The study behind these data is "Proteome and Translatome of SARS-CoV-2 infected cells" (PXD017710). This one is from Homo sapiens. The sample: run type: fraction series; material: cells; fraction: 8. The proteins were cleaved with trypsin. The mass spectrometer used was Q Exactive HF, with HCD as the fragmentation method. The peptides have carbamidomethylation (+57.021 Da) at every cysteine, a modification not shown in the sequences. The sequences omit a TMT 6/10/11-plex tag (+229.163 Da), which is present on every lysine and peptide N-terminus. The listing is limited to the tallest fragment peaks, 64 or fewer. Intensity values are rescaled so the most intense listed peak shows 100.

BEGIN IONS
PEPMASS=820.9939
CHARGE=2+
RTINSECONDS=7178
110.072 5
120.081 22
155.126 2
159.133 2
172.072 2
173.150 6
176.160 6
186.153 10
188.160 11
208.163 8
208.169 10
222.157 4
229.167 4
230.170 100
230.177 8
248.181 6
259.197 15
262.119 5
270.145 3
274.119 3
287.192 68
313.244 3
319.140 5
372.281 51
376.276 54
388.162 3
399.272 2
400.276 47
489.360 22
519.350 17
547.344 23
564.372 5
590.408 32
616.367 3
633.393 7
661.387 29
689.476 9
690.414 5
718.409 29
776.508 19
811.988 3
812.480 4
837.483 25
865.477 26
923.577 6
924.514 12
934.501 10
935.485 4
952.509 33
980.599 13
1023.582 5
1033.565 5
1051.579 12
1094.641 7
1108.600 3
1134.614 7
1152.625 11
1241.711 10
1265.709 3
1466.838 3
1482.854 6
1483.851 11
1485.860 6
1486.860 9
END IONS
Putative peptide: GIFNGFSVTLK
Confidence: 0.99
Other candidates: none close
Chemical formula: C72[13C]8H127N15[15N]2O19 | Mass error: +1.8 ppm | Explained intensity: 84% | From protein: Solute carrier family 25 member 3 (SLC25A3, Q00325) | Location: 102-112 | Organism: Homo sapiens | Neutral mass: 1639.973 Da | Residues the ladder does not order: none
Ions assigned: F immonium = 120.081, internal NG = 172.072, cleaved tag = 230.170, a1 = 259.197, internal FN = 262.119, b1 = 287.192, internal FNG = 319.140, a2 = 372.281, y1 = 376.276, b2 = 400.276, y2 = 489.360, a3 = 519.350, b3 = 547.344, y3 = 590.408, a4 = 633.393, b4 = 661.387, y4 = 689.476, a5 = 690.414, b5 = 718.409, y5 = 776.508, parent-H2O 2+ = 811.988, parent-NH3 2+ = 812.480, a6 = 837.483, b6 = 865.477, y6 = 923.577, a7 = 924.514, b7-H2O = 934.501, b7-NH3 = 935.485, b7 = 952.509, y7 = 980.599, a8 = 1023.582, b8-H2O = 1033.565, b8 = 1051.579, y8 = 1094.641, b9-H2O = 1134.614, b9 = 1152.625, y9 = 1241.711, b10 = 1265.709